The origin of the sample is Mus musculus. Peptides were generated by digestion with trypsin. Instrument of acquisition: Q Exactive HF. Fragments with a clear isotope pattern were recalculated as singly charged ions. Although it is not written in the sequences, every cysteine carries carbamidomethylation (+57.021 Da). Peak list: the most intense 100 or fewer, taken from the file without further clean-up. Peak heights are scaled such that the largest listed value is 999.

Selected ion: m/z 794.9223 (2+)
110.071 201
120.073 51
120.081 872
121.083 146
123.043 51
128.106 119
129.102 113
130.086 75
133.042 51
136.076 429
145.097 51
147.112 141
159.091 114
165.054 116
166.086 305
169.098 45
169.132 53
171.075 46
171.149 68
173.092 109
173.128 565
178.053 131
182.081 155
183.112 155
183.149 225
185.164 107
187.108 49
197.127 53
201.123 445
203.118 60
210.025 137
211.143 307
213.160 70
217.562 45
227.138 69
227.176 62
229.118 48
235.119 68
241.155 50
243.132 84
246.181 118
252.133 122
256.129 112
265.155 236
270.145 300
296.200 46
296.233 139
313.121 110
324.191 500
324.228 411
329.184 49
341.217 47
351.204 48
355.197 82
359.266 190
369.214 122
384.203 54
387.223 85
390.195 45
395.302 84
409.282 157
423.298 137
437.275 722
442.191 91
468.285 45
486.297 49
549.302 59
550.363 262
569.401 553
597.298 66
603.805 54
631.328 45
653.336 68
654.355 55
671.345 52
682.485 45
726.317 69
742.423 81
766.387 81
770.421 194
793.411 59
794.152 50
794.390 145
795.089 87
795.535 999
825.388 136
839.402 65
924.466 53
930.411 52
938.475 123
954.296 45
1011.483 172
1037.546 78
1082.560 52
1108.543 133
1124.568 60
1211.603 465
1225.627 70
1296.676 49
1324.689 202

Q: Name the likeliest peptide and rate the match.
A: VTSVVFHPSQELVF (confidence 0.99)

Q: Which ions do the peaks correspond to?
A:
y1: 166.086
y2: 265.155
b2: 201.123
b4: 387.223
b5: 486.297
b7: 770.421
b10: 1082.560
b11: 1211.603
b12: 1324.689
y8-H2O: 938.475
b2-H2O: 183.112
b3-H2O: 270.145
b4-H2O: 369.214
b5-H2O: 468.285
b11-H2O^2: 597.298
a2: 173.128
a7: 742.423
internal VFH: 384.203
internal PSQE: 442.191
imm(H): 110.071
imm(F): 120.081
imm(F) M+1: 121.083

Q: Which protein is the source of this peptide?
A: Pre-mRNA-processing factor 19 (Prpf19, Q99KP6), residues 267 to 280.